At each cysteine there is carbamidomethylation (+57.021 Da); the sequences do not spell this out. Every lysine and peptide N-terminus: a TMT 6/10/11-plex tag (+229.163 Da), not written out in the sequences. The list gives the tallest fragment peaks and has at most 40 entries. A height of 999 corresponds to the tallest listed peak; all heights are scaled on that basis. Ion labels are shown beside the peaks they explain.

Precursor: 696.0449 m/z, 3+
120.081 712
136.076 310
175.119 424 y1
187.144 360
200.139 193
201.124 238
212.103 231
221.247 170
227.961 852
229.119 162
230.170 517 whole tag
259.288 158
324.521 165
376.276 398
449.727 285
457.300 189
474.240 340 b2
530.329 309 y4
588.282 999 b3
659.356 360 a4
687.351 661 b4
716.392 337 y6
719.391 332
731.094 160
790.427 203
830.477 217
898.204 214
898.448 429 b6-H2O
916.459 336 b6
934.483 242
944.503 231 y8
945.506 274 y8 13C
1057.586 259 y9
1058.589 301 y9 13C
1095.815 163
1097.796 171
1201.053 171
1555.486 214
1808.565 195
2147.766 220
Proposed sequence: DENVQTIIDLADILER, almost certain
Precursor mass error: -1.3 ppm
Backbone bonds with an ion: 9 of 15
Taxon: Drosophila melanogaster

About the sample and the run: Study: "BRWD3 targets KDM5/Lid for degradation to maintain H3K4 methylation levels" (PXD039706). The sample was taken from Drosophila melanogaster. The sample: material: embryos; time: 18-24 h after egg laying; extract: anti-HA immunoprecipitation; mixed conditions: BRWD3-HA IP and Oregon-R control IP, 3 replicates each. Digest: trypsin. Instrument: Orbitrap Fusion, HCD.